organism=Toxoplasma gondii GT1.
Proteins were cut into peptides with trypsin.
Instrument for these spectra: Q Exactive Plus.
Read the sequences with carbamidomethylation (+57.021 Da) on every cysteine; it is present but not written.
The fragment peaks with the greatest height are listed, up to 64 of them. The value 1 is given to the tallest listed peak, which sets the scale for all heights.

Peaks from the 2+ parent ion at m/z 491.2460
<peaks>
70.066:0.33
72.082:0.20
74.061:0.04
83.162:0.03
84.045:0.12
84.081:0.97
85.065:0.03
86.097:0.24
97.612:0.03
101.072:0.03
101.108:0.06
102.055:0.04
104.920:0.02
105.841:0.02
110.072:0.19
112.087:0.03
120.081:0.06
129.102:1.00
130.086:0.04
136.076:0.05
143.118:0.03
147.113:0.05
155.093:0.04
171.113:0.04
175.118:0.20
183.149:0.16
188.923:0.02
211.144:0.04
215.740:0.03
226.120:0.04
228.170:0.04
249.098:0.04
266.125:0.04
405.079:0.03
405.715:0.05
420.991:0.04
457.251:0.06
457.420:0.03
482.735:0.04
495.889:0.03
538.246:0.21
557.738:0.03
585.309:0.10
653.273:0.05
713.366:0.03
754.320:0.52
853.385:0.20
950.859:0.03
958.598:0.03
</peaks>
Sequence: KVTDTMMR
Conf.: secure
Share of listed intensity explained: 45%
Taxon: Toxoplasma gondii
Precursor neutral mass: 980.477 Da
Ion assignments: 72.082 -> immonium V, 74.061 -> immonium T, 84.081 -> immonium K-NH3, 101.108 -> a1, 112.087 -> immonium R-NH3, 175.118 -> y1, 211.144 -> b2-NH3, 228.170 -> b2, 482.735 -> parent-NH3^2+, 538.246 -> y4, 653.273 -> y5, 754.320 -> y6, 853.385 -> y7